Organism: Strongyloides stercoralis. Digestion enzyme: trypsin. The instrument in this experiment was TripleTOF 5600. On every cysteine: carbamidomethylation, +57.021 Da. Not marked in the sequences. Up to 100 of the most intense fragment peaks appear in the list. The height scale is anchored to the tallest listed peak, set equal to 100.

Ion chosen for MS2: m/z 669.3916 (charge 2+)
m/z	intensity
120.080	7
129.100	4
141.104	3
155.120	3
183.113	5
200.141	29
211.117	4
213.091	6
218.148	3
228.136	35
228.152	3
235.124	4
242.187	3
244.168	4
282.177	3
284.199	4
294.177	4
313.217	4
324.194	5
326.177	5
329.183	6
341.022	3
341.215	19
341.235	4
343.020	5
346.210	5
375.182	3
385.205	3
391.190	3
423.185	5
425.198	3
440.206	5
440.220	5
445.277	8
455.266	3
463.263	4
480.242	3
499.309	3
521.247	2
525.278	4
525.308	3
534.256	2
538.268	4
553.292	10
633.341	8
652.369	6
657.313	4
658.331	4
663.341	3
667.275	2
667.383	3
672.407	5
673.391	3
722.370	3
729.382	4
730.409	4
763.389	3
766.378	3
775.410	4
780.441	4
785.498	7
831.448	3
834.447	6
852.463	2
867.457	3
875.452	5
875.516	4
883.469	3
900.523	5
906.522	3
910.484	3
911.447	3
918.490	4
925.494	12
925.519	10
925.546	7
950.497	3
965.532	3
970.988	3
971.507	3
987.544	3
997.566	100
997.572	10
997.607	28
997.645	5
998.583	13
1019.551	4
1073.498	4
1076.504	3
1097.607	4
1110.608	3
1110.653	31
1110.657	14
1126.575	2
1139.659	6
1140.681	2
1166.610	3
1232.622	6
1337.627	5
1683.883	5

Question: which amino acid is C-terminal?
Lysine (K)

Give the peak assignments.
218.148 [y2] | 346.210 [y3] | 445.277 [y4] | 672.407 [y6] | 785.498 [y7] | 900.523 [y8] | 997.566 [y9] | 1110.653 [y10] | 228.136 [b2] | 341.215 [b3] | 553.292 [b5] | 329.183 [y3-17] | 324.194 [b3-17] | 763.389 [b7-17] | 875.516 [b8-18] | 200.141 [a2] | 652.369 [internal PDLNLV]

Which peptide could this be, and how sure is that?
  NILPDLNLVQAK (confidence 99%)

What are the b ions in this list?
b2, b3 and b5.

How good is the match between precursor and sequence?
The error is -2.1 ppm, given a calculated m/z of 669.3930.